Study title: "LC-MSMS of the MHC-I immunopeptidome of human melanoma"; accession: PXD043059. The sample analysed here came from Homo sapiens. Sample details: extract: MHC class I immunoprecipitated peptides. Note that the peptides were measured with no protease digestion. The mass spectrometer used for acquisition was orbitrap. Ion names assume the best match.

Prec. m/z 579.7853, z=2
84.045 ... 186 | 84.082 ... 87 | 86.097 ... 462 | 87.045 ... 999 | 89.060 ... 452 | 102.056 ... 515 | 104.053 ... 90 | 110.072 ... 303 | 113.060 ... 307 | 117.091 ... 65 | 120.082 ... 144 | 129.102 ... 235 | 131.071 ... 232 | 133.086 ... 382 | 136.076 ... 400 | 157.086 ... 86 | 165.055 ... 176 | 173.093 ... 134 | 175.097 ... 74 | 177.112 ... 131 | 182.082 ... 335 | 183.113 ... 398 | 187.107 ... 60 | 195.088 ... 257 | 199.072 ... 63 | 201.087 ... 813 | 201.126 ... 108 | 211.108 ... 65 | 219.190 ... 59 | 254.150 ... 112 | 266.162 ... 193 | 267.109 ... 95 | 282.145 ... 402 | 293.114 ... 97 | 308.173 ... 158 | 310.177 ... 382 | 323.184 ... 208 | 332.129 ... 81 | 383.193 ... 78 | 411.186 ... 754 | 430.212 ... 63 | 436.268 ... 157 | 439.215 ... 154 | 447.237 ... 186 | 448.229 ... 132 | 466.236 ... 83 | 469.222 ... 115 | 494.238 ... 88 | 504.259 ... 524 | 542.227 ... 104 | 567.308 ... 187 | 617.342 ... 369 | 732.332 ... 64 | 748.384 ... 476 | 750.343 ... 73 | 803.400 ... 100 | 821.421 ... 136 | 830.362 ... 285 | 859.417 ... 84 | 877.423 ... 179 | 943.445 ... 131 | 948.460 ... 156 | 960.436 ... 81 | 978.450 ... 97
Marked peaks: 84.045 a1; 84.082 Imm-K-NH3; 86.097 Imm-L/I; 102.056 Imm-E; 104.053 Imm-M; 110.072 Imm-H; 136.076 Imm-Y; 173.093 int(AE-CO); 182.082 y1; 183.113 a2; 195.088 int(GH); 201.087 int(AE); 211.108 b2; 254.150 a3; 266.162 int(HK); 282.145 b3; 308.173 int(LGH); 310.177 y2; 323.184 int(GHK); 332.129 int(AEM); 383.193 a4; 411.186 b4; 430.212 y3-NH3; 436.268 int(LGHK); 439.215 y7 2+; 447.237 y3; 504.259 y4; 542.227 b5; 617.342 y5; 748.384 y6; 859.417 y7-H2O; 877.423 y7; 948.460 y8
Peptide call: [Gln->pyro-Glu]-QVAEMLGHKY (99%)
Elemental formula: C52H79N13O15S | Monoisotopic mass: 1157.5539 Da | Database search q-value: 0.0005 | From protein: WD repeat-containing protein 62 (WDR62, O43379) | Protein positions: 147-156 | Measured neutral mass: 1157.556 Da | Order taken from the database: Q1-V2